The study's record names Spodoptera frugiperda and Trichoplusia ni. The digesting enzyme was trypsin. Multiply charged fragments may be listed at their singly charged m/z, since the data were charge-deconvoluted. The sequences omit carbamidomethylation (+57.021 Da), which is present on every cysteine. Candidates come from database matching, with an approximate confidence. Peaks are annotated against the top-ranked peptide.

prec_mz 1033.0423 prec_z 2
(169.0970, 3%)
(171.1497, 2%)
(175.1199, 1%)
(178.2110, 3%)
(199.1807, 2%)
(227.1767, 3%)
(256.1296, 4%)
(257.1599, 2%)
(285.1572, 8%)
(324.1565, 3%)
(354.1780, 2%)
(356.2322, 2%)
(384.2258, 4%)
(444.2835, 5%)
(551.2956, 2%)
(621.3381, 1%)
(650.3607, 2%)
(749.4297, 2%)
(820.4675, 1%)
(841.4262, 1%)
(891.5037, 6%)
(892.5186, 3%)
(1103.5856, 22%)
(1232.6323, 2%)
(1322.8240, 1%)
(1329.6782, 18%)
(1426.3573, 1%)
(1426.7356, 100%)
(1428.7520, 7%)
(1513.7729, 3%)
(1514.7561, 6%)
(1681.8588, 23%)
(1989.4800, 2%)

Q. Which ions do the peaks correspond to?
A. y1 (175.1199) | y4 (551.2956) | y5 (650.3607) | y6 (749.4297) | y7 (820.4675) | y8 (891.5037) | y10 (1103.5856) | y11 (1232.6323) | y12 (1329.6782) | y13 (1426.7356) | y14 (1513.7729) | y16 (1681.8588) | y16^2+ (841.4262) | b5 (384.2258) | b8-H2O (621.3381) | a2 (171.1497) | a5 (356.2322) | AP internal (169.0970) | PAS internal (256.1296) | VGGA internal (285.1572) | PPE internal (324.1565)

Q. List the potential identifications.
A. VVGGAPASPPEPDAAVVFTQR (prob. 0.99)